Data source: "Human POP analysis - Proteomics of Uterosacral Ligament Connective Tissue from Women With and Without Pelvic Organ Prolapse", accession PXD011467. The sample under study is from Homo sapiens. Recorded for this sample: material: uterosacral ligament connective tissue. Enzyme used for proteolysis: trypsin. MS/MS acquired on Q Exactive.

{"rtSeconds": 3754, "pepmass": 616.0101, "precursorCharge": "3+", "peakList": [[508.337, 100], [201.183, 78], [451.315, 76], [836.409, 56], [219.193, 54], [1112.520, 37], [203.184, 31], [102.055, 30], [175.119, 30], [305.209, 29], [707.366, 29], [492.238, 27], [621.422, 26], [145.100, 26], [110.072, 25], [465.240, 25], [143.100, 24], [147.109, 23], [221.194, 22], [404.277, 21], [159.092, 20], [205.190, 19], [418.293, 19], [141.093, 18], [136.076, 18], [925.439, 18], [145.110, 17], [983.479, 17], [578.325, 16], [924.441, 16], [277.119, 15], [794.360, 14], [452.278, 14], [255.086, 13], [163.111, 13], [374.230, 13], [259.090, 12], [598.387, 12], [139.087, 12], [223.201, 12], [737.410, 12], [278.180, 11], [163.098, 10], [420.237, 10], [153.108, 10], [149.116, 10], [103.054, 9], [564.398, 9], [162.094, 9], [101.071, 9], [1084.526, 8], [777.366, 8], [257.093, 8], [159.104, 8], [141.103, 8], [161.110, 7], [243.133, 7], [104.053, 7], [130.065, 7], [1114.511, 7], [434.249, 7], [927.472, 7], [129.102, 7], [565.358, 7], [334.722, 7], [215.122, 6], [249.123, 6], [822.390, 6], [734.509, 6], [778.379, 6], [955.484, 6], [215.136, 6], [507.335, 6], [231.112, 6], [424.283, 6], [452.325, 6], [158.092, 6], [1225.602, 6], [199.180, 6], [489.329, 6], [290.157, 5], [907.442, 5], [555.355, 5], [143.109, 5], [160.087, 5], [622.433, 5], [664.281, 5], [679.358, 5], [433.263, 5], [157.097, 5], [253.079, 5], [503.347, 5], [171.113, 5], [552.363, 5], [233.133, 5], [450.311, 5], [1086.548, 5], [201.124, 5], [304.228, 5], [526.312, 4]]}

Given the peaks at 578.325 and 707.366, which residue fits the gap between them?
Peak-to-peak difference 129.041; matches glutamate (E), residue mass 129.043.

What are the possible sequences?
(itraq8)-C(cam)LEEFELLGK(itraq8), 0.99

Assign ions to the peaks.
Imm-E (102.055), intact tag (305.209), y1 (451.315), b1 (465.240), y2 (508.337), b2 (578.325), y3 (621.422), b3 (707.366), y4 (734.509), b4 (836.409), a5 (955.484), b5 (983.479), a6 (1084.526), b6 (1112.520), b7 (1225.602)

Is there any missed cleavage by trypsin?
Zero.

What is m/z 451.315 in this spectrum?
For m/z 451.315, the assignment is y1: the last residue (K), charge 1+.

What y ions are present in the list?
y1, y2, y3 and y4.